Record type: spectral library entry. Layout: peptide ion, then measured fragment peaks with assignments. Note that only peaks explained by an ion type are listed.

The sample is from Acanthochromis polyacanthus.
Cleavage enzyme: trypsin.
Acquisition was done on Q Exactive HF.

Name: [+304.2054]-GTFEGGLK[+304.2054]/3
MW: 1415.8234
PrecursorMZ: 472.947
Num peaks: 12
102.055 15 imm. E
305.209 15 cleaved tag
362.231 8 b1
435.286 2 a2
445.269 14 b2-H2O
451.315 100 y1
463.277 16 b2
564.405 12 y2
582.345 5 a3
610.349 12 b3
678.439 5 y4
853.437 10 b6
Certainty: secure, 99%

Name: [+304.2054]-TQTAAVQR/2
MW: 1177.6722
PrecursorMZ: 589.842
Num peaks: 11
112.087 8 imm. R-NH3
158.092 18 y1-NH3
175.119 100 y1
286.150 6 y2-NH3
303.178 6 y2
305.212 7 cleaved tag
406.262 6 b1
544.323 4 y5
645.371 7 y6
773.426 6 y7
777.431 8 b5
Certainty: secure, 99%

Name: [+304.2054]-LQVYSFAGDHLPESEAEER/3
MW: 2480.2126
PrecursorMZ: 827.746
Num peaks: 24
101.071 7 imm. Q
110.072 100 imm. H
136.076 25 imm. Y
175.119 37 y1
223.155 7 HL-CO internal
227.102 6 PE internal
251.150 7 HL internal
259.092 5 EE internal
304.162 16 y2
305.210 15 cleaved tag
310.114 5 GDH internal
418.294 26 b1
504.241 7 y4
546.354 14 b2
645.422 14 b3
720.318 11 y6
808.480 7 b4
849.352 4 y7
877.511 4 b5-H2O
895.513 6 b5
946.410 91 y8
1059.491 11 y9
1113.620 4 b7
1285.668 22 b9
Certainty: secure, 99%

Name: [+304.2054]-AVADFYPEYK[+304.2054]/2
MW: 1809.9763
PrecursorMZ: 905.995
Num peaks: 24
136.076 15 imm. Y
227.103 12 PE internal
305.210 19 cleaved tag
348.252 8 a1
376.248 100 b1
390.166 6 YPE internal
447.320 13 a2
451.316 29 y1
475.316 42 b2
518.358 3 a3
546.353 21 b3
614.382 21 y2
661.379 47 b4
780.452 7 a5
808.450 29 b5
840.477 41 y4
943.512 8 a6
971.513 26 b6
1003.537 7 y5
1150.593 6 y6
1197.609 3 b8
1265.629 2 y7
1336.654 8 y8
1435.741 3 y9
Certainty: secure, 99%

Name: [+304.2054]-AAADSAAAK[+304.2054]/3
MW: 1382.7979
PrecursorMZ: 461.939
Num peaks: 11
305.209 15 cleaved tag
376.248 79 b1
447.284 99 b2
451.316 100 y1
518.322 43 b3
522.354 72 y2
593.389 37 y3
633.349 55 b4
702.368 53 b5-H2O
720.382 26 b5
791.418 23 b6
Certainty: secure, 99%